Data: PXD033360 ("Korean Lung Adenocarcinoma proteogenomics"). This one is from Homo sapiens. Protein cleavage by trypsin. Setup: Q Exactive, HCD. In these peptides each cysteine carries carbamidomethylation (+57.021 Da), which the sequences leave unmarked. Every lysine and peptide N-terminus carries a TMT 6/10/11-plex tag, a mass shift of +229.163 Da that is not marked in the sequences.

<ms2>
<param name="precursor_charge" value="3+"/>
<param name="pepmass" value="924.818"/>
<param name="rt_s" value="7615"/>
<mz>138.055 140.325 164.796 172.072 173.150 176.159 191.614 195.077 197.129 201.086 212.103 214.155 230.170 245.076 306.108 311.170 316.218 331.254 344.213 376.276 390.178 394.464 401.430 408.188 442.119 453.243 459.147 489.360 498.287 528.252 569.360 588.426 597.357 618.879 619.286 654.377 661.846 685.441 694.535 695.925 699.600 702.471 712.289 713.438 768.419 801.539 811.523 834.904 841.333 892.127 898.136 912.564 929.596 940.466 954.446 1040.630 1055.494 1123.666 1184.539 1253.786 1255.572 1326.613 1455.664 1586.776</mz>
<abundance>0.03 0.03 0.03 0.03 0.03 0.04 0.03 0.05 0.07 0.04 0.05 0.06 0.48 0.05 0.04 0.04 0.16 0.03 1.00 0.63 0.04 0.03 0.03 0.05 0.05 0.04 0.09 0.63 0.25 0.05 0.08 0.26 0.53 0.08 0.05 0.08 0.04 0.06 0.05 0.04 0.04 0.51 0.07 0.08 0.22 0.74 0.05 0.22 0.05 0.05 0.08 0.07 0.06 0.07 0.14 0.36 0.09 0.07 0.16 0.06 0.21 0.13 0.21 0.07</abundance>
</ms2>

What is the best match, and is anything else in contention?
NPGVGNGDDEAAELM[+15.9949]QQVNVLK (0.90)

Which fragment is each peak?
172.072 internal-GN; 201.086 internal-EA; 230.170 whole tag; 245.076 internal-DE; 311.170 internal-PGVG; 316.218 a1; 344.213 b1; 376.276 y1; 489.360 y2; 498.287 b3; 569.360 a4; 588.426 y3; 597.357 b4; 654.377 b5; 685.441 y4-17; 702.471 y4; 768.419 b6; 801.539 y5; 912.564 y6-17; 929.596 y6; 940.466 b8; 1040.630 y7-17; 1055.494 b9; 1184.539 b10; 1255.572 b11; 1326.613 b12; 1455.664 b13